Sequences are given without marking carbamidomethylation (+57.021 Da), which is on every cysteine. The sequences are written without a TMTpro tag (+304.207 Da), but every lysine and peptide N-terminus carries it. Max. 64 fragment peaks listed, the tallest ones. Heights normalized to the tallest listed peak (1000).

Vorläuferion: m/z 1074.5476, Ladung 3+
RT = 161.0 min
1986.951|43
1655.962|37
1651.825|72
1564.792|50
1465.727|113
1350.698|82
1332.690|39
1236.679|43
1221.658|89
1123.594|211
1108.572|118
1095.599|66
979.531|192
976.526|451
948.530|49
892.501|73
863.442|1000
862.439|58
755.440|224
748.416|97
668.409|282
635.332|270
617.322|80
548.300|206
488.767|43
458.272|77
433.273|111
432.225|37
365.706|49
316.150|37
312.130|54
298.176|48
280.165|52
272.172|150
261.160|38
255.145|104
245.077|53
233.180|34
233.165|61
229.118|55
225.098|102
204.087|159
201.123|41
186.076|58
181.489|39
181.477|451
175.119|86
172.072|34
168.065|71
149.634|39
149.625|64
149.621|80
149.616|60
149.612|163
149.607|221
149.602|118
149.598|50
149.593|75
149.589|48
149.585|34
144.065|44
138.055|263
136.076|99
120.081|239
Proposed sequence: QDSIDLFLGNYSVDELESHSPLSVPR
Confidence: 0.99
Calculated mass: 3220.6213 Da; Error: -0.1 ppm; Cleavages seen: 21 of 25; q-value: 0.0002; Residues the ladder does not order: G9-Y11, P21-L22, S23-V24
Ion assignments: [(175.12, "y1"), (272.17, "y2"), (458.27, "y4"), (668.41, "y6"), (755.44, "y7"), (892.50, "y8"), (979.53, "y9"), (1108.57, "y10"), (1221.66, "y11"), (1350.70, "y12"), (1465.73, "y13"), (1564.79, "y14"), (1651.83, "y15"), (433.27, "b1"), (548.30, "b2"), (635.33, "b3"), (748.42, "b4"), (863.44, "b5"), (976.53, "b6"), (1123.59, "b7"), (1236.68, "b8"), (255.15, "y2-NH3"), (1332.69, "y12-H2O"), (617.32, "b3-H2O"), (948.53, "a6"), (1095.60, "a7"), (172.07, "internal GN"), (201.12, "internal SI"), (225.10, "internal SH"), (229.12, "internal ID"), (233.17, "internal LF-CO"), (245.08, "internal DE"), (261.16, "internal LF"), (280.17, "internal SPL-H2O"), (298.18, "internal SPL"), (312.13, "internal SHS"), (316.15, "internal DSI"), (432.23, "internal FLGN"), (120.08, "Imm-F"), (136.08, "Imm-Y")]

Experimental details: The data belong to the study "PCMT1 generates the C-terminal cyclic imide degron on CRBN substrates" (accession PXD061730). Organisms in this study: Homo sapiens and Mus musculus. The protease used was trypsin. For these measurements the instrument was Orbitrap Eclipse and fragmentation was done by HCD.